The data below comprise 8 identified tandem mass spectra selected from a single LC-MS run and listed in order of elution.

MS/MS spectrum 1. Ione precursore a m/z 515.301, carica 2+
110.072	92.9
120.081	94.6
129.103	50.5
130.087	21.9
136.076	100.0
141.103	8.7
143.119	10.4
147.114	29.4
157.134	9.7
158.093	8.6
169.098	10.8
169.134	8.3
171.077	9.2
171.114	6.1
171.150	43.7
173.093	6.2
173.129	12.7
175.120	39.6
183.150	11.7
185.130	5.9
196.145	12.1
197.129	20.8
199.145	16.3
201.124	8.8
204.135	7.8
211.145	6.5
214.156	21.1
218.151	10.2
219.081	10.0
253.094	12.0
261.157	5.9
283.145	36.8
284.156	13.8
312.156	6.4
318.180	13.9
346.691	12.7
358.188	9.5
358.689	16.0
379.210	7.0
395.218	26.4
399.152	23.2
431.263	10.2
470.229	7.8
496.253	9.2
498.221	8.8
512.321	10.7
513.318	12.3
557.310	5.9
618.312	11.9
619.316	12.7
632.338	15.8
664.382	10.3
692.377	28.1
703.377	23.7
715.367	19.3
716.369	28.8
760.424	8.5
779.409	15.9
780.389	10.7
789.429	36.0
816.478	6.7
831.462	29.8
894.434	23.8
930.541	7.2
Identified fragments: y(1) +K 147.11 | y(2) +G 204.14 | y(3) +G 261.16 | y(4) +G 318.18 | y(5) +L 431.26 | y(8) +TEV 760.42 | y(9) +A 831.46 | b(2) +VV 199.15 | y(1)-H2O 129.10 | y(1)-NH3 130.09 | a(2) 171.15
Rank 1: VVATEVLGGGK
Est. probability: 99%
Runners-up: nothing close
Modifications: none
Formula: C45H80N12O15
Monoisotopic mass: 1028.5866 Da
Intensity explained: 19%
Observed mass: 1028.587 Da

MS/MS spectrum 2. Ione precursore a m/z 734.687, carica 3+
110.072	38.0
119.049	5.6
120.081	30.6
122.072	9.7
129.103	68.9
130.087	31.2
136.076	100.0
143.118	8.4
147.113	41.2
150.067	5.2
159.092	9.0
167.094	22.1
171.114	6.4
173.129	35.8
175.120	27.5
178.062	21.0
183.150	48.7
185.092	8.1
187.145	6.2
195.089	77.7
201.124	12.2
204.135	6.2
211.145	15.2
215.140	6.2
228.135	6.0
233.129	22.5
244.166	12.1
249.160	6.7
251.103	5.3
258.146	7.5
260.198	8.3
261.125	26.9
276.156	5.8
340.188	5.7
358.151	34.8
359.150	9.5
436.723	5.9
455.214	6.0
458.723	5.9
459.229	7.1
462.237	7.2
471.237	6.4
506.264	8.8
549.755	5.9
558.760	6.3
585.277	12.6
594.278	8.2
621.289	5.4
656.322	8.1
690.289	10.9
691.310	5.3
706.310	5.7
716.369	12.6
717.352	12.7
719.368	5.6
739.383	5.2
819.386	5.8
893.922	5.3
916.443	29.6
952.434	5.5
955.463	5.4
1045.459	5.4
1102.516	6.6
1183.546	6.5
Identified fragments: y(1) +K 147.11 | y(2) +E 276.16 | y(3) +W 462.24 | y(5) +ED 706.31 | y(6) +L 819.39 | y(7) +P 916.44 | y(7)++ 458.72 | b(10)++ 558.76 | b(11)++ +A 594.28 | y(1)-H2O 129.10 | y(1)-NH3 130.09 | y(2)-H2O 258.15 | b(10)-H2O++ 549.76 | b(11)-H2O++ 585.28 | int PLE 340.19 | int PLED 455.21 | H immonium 110.07 | W immonium 159.09
Rank 1: KDDHGHPLESAVPLEDWEK
Est. probability: 99%
Runners-up: nothing close
Modifications: none
Formula: C97H144N26O33
Monoisotopic mass: 2201.0389 Da
Intensity explained: 30%
Observed mass: 2201.039 Da

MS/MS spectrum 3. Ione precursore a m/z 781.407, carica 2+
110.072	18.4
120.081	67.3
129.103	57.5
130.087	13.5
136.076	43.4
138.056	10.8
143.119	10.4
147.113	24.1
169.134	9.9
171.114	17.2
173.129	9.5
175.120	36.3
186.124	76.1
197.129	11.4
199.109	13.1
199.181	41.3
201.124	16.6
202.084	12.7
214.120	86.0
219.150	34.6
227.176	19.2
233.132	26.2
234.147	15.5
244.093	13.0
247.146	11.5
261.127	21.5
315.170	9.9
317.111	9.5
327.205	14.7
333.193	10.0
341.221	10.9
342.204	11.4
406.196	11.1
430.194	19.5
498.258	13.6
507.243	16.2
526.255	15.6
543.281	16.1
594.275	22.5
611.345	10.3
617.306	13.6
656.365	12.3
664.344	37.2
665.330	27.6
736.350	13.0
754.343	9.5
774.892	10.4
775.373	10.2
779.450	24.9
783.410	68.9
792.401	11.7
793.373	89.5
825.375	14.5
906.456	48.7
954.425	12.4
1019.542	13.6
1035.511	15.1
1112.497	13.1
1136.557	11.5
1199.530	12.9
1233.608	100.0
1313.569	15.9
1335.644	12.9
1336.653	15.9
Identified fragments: y(1) +K 147.11 | y(2) +S 234.15 | y(4) +GD 406.20 | y(5) +T 507.24 | y(6) +S 594.28 | y(8) +AA 736.35 | y(9) +G 793.37 | y(10) +I 906.46 | y(11) +L 1019.54 | y(14) +DSN 1335.64 | b(2) +LL 227.18 | b(3) +D 342.20 | b(5) +SN 543.28 | b(6) +L 656.37 | y(1)-H2O 129.10 | y(1)-NH3 130.09 | b(5)-NH3 526.26 | a(2) 199.18 | int SNL 315.17 | int DSN 317.11 | int NLI 341.22 | int LDSN 430.19 | y(14) isotope 1336.65
Rank 1: LLDSNLIGAASTGDSK
Est. probability: 99%
Runners-up: nothing close
Modifications: none
Formula: C65H112N18O26
Monoisotopic mass: 1560.7995 Da
Intensity explained: 34%
Observed mass: 1560.799 Da

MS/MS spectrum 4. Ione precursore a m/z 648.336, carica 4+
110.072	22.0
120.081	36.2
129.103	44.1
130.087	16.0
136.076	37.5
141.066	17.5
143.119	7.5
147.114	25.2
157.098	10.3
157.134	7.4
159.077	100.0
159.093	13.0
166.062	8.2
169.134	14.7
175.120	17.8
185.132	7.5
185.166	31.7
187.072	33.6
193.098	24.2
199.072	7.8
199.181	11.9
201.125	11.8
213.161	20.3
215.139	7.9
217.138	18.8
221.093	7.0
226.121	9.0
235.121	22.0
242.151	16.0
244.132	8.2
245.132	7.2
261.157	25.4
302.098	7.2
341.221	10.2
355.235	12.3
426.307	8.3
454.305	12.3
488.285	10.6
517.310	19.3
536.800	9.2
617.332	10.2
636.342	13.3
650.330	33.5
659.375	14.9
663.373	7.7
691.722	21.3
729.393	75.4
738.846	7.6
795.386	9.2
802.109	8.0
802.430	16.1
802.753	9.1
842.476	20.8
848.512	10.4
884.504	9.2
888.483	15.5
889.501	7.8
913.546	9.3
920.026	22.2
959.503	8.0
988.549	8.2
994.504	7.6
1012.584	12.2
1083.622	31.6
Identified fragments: y(1) +K 147.11 | y(2) +N 261.16 | y(4) +NI 488.29 | y(5) +E 617.33 | y(8) +GTL 888.48 | y(16)++ 884.50 | y(17)++ +A 920.03 | y(18)++ +H 988.55 | y(18)+++ 659.38 | y(19)+++ +P 691.72 | b(2) +DA 187.07 | b(3) +D 302.10 | b(14)++ 738.85 | b(15)++ +L 795.39 | y(1)-H2O 129.10 | y(1)-NH3 130.09 | y(2)-NH3 244.13 | y(12)-NH3++ 663.37 | a(2) 159.08 | H immonium 110.07
Rank 1: DADTDPHAATRPVELIGTLENINK
Est. probability: 99%
Runners-up: nothing close
Modifications: none
Formula: C110H180N32O40
Monoisotopic mass: 2589.3035 Da
Intensity explained: 37%
Observed mass: 2589.315 Da
Probably co-isolated: LVAGLIPDAGTIR (2+), giving y(1) 175.12 | b(2) 213.16 | b(4) 341.22 | b(5) 454.31 | y(5) 517.31 | y(7) 729.39 | y(8) 842.48 | y(10) 1012.58 | y(11) 1083.62

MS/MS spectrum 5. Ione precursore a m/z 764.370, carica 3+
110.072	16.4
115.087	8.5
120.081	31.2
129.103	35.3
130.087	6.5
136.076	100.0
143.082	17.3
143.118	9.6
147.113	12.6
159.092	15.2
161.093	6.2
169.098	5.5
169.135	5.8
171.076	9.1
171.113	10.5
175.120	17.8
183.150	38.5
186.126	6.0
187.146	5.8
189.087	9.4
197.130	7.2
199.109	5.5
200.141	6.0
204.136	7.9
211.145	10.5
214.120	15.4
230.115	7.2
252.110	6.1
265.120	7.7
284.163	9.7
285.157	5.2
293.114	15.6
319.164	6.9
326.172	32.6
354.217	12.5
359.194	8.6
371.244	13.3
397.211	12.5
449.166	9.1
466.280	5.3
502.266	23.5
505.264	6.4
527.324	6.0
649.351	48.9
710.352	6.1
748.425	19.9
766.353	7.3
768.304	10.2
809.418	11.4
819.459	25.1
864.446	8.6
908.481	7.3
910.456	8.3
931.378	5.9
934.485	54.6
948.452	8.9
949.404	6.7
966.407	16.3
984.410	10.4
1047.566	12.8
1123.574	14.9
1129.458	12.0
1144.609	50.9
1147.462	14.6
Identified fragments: y(1) +R 175.12 | y(3) +PV 371.24 | y(3)++ 186.13 | y(5) +FM 649.35 | y(6) +V 748.43 | y(7) +A 819.46 | y(8) +D 934.49 | y(9) +I 1047.57 | y(10) +P 1144.61 | b(2) +TP 199.11 | b(9) 984.41 | b(10) +Y 1147.46 | y(3)-NH3 354.22 | b(9)-H2O 966.41 | b(10)-H2O 1129.46 | a(2) 171.11 | int PV-CO 169.14 | int PI-CO 183.15 | int PV 197.13 | int PI 211.15 | int HN 252.11 | int PID 326.17 | int PIDA 397.21 | H immonium 110.07 | F immonium 120.08 | Y immonium 136.08
Rank 1: TPHNFQDGSYPIDAVFMPVR
Est. probability: 99%
Runners-up: nothing close
Modifications: none
Formula: C104H151N27O30S
Monoisotopic mass: 2290.0841 Da
Intensity explained: 61%
Observed mass: 2290.088 Da

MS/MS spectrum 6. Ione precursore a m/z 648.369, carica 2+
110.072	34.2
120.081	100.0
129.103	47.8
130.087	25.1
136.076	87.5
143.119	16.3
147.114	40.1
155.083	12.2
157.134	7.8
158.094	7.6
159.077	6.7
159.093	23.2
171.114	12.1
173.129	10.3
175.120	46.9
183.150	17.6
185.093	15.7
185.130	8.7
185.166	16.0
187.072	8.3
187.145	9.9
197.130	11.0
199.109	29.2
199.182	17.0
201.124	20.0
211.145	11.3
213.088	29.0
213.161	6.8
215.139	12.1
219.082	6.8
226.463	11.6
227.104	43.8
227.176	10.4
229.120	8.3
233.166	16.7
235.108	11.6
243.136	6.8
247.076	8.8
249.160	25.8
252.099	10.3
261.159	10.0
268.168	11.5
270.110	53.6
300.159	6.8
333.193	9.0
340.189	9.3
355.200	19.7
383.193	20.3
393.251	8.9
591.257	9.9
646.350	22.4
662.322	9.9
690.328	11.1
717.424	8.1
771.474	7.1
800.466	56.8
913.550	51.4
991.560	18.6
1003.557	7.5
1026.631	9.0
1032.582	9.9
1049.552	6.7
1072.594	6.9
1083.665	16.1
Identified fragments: y(1) +R 175.12 | y(7) 800.47 | y(8) +I 913.55 | y(9) +L 1026.63 | y(10) +G 1083.67 | b(2) +DP 213.09 | b(3) +G 270.11 | b(4) +L 383.19 | y(1)-NH3 158.09 | b(3)-H2O 252.10 | a(2) 185.09 | a(4) 355.20 | int PGL 268.17
Rank 1: DPGLIGNLLVER
Est. probability: 90%
Runners-up: nothing close
Modifications: none
Formula: C57H98N16O18
Monoisotopic mass: 1294.7245 Da
Intensity explained: 28%
Observed mass: 1294.723 Da

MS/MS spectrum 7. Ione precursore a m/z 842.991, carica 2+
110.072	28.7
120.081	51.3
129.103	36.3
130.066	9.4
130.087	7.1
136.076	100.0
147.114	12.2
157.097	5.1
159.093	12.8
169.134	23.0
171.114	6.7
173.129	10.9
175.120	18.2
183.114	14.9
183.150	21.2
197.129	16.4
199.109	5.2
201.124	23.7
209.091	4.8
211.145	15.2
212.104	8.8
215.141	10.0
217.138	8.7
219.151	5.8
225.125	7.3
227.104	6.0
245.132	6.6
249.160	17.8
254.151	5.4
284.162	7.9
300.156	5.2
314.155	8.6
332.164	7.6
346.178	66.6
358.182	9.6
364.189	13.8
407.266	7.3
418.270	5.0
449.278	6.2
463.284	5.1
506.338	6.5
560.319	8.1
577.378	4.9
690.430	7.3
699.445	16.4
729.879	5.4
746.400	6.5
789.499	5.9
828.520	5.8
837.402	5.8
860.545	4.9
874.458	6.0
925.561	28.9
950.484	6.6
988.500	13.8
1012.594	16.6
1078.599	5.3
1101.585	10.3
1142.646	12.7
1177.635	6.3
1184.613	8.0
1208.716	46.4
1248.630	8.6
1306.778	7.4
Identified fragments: y(1) +K 147.11 | y(9) 925.56 | y(9)++ 463.28 | y(10) +S 1012.59 | y(12) +PV 1208.72 | b(2) +VT 201.12 | b(3) +Y 364.19 | y(1)-H2O 129.10 | y(1)-NH3 130.09 | y(3)-NH3 332.16 | b(2)-H2O 183.11 | b(3)-H2O 346.18 | a(2) 173.13 | int PVS 284.16 | int PPLV 407.27 | int PPLVV 506.34 | int PPLVVA 577.38 | Y immonium 136.08
Rank 1: VTYIPVSPPLVVAMAK
Est. probability: 90%
Runners-up: nothing close
Modifications: none
Formula: C80H133N17O20S
Monoisotopic mass: 1683.9634 Da
Intensity explained: 46%
Observed mass: 1683.967 Da

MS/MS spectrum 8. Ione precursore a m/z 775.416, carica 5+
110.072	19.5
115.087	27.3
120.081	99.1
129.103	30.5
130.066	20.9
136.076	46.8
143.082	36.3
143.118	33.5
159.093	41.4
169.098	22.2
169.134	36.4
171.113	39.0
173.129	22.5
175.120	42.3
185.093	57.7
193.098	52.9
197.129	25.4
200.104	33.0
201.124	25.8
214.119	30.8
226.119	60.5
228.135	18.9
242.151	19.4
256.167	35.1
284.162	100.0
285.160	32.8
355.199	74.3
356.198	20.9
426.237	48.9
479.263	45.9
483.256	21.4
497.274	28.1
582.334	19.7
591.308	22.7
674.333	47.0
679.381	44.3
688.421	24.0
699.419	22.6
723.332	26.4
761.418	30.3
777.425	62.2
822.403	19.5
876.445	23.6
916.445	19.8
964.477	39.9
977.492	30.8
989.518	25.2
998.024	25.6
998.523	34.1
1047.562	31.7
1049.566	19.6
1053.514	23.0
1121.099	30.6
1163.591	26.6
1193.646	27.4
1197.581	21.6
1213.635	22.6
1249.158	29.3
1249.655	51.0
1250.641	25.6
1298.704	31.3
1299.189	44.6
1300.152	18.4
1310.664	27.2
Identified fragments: y(1) +R 175.12 | y(6) 688.42 | y(9) +HHS 1049.57 | y(16)++ 998.02 | y(17)++ +V 1047.56 | y(18)++ +F 1121.10 | y(20)++ +NA 1213.64 | y(21)++ +A 1249.16 | b(2) +(ac)-AA 185.09 | b(3) +V 284.16 | b(4) +A 355.20 | b(5) +A 426.24 | b(6) +A 497.27 | y(16)-NH3++ 989.52 | b(6)-H2O 479.26 | a(3) 256.17 | int AAA 214.12 | int AVA 242.15 | int VAN 285.16 | int VQQ 356.20 | int PVSAQ 483.26 | H immonium 110.07 | F immonium 120.08 | Y immonium 136.08 | y(16)++ isotope 998.52 | y(21)++ isotope 1249.66
Rank 1: (ac)-AAVAAAAQPVSAQVVANAFVQQYYHILHHSPGLVFR
Est. probability: 90%
Runners-up: nothing close
Modifications: acetylation on the N-terminus
Formula: C179H270N50O47
Monoisotopic mass: 3872.0274 Da
Intensity explained: 46%
Observed mass: 3872.044 Da

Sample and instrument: Cleaved with trypsin. Fragmentation | HCD.